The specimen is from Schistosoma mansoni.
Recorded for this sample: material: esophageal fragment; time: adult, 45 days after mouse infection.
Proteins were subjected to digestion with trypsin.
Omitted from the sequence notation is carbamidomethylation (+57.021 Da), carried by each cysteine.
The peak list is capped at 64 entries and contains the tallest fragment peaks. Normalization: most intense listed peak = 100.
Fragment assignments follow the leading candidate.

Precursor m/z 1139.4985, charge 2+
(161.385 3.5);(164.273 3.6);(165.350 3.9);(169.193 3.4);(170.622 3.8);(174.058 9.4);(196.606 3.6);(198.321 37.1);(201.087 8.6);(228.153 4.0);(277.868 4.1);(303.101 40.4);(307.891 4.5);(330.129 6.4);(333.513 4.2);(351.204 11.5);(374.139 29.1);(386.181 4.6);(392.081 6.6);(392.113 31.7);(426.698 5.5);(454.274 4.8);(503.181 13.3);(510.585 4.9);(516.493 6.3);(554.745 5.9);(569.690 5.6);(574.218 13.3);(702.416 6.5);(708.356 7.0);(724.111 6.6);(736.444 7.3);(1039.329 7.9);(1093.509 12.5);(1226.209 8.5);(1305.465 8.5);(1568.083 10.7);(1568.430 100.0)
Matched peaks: b1 = 174.06, b2 = 303.10, int(EAE) = 330.13, y3 = 351.20, b3 = 374.14, b4 = 503.18, b5 = 574.22, y6 = 708.36, y10 = 1093.51
Candidates:
  (ac)-MEAEASYDFVANAEDELGFK 90%
Formula: C100H144N22O37S | Monoisotopic mass: 2276.9783 Da | Intensity explained: 31% | Protein match: Growth factor receptor-bound protein, putative (G4M1G7) | Taxon: Schistosoma mansoni | Order not fixed by the main ion series: S6-V10, A11-E14, D15-L17, G18-K20